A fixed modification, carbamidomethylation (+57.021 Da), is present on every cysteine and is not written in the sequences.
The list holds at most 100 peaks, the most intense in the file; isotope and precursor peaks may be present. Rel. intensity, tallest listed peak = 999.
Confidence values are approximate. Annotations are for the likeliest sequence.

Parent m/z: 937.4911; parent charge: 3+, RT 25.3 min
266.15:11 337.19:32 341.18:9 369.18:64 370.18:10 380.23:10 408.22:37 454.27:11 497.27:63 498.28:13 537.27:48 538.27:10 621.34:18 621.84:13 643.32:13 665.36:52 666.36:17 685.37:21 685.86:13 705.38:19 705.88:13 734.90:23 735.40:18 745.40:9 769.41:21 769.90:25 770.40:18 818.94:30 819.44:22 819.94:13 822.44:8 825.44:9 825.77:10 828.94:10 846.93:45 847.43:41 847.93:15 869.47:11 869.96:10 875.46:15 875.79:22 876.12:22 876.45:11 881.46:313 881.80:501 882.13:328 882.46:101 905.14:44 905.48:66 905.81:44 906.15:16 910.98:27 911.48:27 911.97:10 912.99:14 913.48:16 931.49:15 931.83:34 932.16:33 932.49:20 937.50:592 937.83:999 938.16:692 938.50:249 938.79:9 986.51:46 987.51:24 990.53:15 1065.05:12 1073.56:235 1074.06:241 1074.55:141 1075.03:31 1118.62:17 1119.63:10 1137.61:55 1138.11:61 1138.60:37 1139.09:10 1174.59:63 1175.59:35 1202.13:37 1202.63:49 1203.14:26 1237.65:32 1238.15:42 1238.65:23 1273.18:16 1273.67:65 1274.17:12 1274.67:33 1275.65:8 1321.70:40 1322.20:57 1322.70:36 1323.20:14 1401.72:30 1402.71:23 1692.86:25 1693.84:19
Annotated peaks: {"643.32": "y5", "986.51": "y8 +PFV", "1174.59": "y10 +TS", "1273.67": "y11 +V", "1401.72": "y12 +Q", "769.90": "y13²⁺ +H", "1692.86": "y15 +PG", "846.93": "y15²⁺", "910.98": "y16²⁺ +K", "1137.61": "y20²⁺", "1202.13": "y21²⁺ +E", "1237.65": "y22²⁺ +A", "1273.18": "y23²⁺ +A", "1321.70": "y24²⁺ +P", "881.46": "y24³⁺", "905.14": "y25³⁺ +A", "266.15": "b3 +PAP", "337.19": "b4 +A", "408.22": "b5 +A", "537.27": "b6 +E", "665.36": "b7 +K", "990.53": "b10 +PVE", "1118.62": "b11 +K", "705.38": "b14²⁺ +PGH", "769.41": "b15²⁺ +Q", "818.94": "b16²⁺ +V", "869.47": "b17²⁺ +T", "912.99": "b18²⁺ +S", "1065.05": "y19-NH3²⁺", "745.40": "b8-NH3", "380.23": "a5", "931.49": "p-H2O³⁺", "931.83": "p-NH3³⁺", "937.50": "p³⁺", "369.18": "internal PAAE", "454.27": "internal EKPV", "497.27": "internal PAAEK", "370.18": "internal PAAE 13C", "498.28": "internal PAAEK 13C", "538.27": "b6 13C", "666.36": "b7 13C", "705.88": "b14²⁺ 13C", "770.40": "y13²⁺ 13C", "819.44": "b16²⁺ 13C", "819.94": "b16²⁺ 13C2", "847.43": "y15²⁺ 13C", "847.93": "y15²⁺ 13C2", "881.80": "y24³⁺ 13C", "882.13": "y24³⁺ 13C2", "905.48": "y25³⁺ 13C", "905.81": "y25³⁺ 13C2", "906.15": "y25³⁺ 13C3", "911.48": "y16²⁺ 13C", "911.97": "y16²⁺ 13C2", "913.48": "b18²⁺ 13C", "932.16": "p-NH3³⁺ 13C", "932.49": "p-NH3³⁺ 13C2", "937.83": "p³⁺ 13C", "938.16": "p³⁺ 13C2", "938.50": "p³⁺ 13C3", "987.51": "y8 13C", "1119.63": "b11 13C", "1138.11": "y20²⁺ 13C", "1175.59": "y10 13C", "1202.63": "y21²⁺ 13C", "1203.14": "y21²⁺ 13C2", "1238.15": "y22²⁺ 13C", "1238.65": "y22²⁺ 13C2", "1274.67": "y11 13C", "1322.20": "y24²⁺ 13C", "1322.70": "y24²⁺ 13C2", "1323.20": "y24²⁺ 13C3", "1402.71": "y12 13C"}
Sequence: PAPAAEKPVEKPGHQVTSPFVGTFYR (almost certain, 99%)
PTMs: none | Chemical formula: C130H196N34O36 | Error: -1.3 ppm | Explained intensity: 84% | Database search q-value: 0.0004 | Neutral mass: 2809.451 Da | Specificity: one end was not made by the enzyme | Order not fixed by the main ion series: P8-E10, P12-G13, P19-V21, G22-R26

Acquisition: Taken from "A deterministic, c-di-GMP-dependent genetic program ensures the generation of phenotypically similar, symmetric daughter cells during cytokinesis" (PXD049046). In terms of species, the sample is from Myxococcus xanthus. The sample: material: cells; treatment: biotin 100 µM and cephalexin 35 µg/ml; time: 4 h; medium: 1% CTT liquid medium; extract: streptavidin enrichment of biotinylated proteins, on-bead tryptic digest. Digestion enzyme: trypsin. Spectra were recorded on Orbitrap Exploris 480 using HCD fragmentation.